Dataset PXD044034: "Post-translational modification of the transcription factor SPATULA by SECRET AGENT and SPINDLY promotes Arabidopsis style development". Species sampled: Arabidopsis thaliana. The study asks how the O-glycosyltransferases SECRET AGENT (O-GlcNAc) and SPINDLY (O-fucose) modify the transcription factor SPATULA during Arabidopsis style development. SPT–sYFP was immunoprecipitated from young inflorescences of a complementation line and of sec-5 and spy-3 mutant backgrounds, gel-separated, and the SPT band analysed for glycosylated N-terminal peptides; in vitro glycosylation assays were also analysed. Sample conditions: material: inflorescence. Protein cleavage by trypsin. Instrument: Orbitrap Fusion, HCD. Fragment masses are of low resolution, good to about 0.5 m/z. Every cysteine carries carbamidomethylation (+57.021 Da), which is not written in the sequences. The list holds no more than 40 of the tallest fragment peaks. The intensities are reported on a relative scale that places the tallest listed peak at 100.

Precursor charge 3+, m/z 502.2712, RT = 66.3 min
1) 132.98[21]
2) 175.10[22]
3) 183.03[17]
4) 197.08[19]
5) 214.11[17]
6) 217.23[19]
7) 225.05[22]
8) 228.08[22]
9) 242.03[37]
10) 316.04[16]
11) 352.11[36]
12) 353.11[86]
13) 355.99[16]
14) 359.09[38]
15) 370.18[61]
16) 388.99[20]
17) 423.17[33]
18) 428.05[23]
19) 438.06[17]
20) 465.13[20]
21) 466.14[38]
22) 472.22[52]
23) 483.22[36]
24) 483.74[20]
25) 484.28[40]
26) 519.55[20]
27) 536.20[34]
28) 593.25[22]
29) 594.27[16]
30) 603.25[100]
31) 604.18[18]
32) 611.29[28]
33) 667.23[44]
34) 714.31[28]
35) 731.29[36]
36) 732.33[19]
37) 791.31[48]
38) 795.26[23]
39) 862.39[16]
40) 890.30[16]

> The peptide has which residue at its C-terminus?
Residue: arginine (R).

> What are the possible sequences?
QLQLQVQMLTM[+15.9949]R
Reliability: 0.99

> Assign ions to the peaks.
ion	m/z
y_1+	175.10
a_2+	214.11
b_2-NH3+	225.05
b_2+	242.03
b_3-H2O+	352.11
b_3-NH3+	353.11
b_6++	355.99
b_3+	370.18
y_3+	423.17
b_4-H2O+	465.13
b_4+	483.22
y_4+	536.20
b_5-H2O+	593.25
b_5+	611.29
y_5+	667.23
y_6+	795.26

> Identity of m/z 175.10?
m/z 175.10 is due to y_1+, that is, the last residue (R), charge 1+.

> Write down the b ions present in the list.
b2, b3, b4, b5 and b6.